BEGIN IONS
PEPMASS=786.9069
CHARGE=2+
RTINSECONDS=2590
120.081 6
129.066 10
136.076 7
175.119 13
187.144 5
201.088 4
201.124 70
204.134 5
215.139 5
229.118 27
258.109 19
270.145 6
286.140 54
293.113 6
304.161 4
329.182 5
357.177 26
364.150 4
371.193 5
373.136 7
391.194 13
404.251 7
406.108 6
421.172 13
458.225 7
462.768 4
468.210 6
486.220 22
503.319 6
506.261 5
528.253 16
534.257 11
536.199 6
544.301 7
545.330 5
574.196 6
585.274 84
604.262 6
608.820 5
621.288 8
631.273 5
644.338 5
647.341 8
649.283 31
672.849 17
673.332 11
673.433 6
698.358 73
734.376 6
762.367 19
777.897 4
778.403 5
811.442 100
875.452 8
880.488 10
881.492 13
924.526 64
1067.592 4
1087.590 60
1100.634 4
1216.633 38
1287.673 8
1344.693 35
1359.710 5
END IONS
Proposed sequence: DIGAEYIIIGHSER (99%)
Mass error: +3.1 ppm
Matched intensity: 86%
Backbone bonds with an ion: 12 of 13
Protein match: Triosephosphate isomerase (tpiA, Q7MYB3)
Location: 85-98
Organism: Photorhabdus laumondii
Residues the ladder does not order: D1-I2
Peak identities: 129.066 (internal-GA); 136.076 (imm(Y)); 175.119 (y1); 201.088 (internal-AE); 201.124 (a2); 229.118 (b2); 258.109 (internal-GAE); 286.140 (b3); 293.113 (internal-EY); 304.161 (y2); 329.182 (a4); 357.177 (b4); 364.150 (internal-AEY); 371.193 (internal-IGAE); 391.194 (y3); 421.172 (internal-GAEY); 458.225 (a5); 462.768 (y8++); 468.210 (b5-H2O); 486.220 (b5); 503.319 (internal-YIII); 528.253 (y4); 544.301 (y9++); 585.274 (y5); 608.820 (y10++); 621.288 (a6); 631.273 (b6-H2O); 644.338 (y11++); 649.283 (b6); 672.849 (y12++); 698.358 (y6); 734.376 (a7); 762.367 (b7); 777.897 (parent-H2O++); 778.403 (parent-H2O++ 13C); 811.442 (y7); 875.452 (b8); 924.526 (y8); 1087.590 (y9); 1216.633 (y10); 1287.673 (y11); 1344.693 (y12)

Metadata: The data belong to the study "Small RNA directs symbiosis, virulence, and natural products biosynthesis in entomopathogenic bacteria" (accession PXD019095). Material from Photorhabdus laumondii was analysed. Protease used: trypsin. Which instrument? Q Exactive.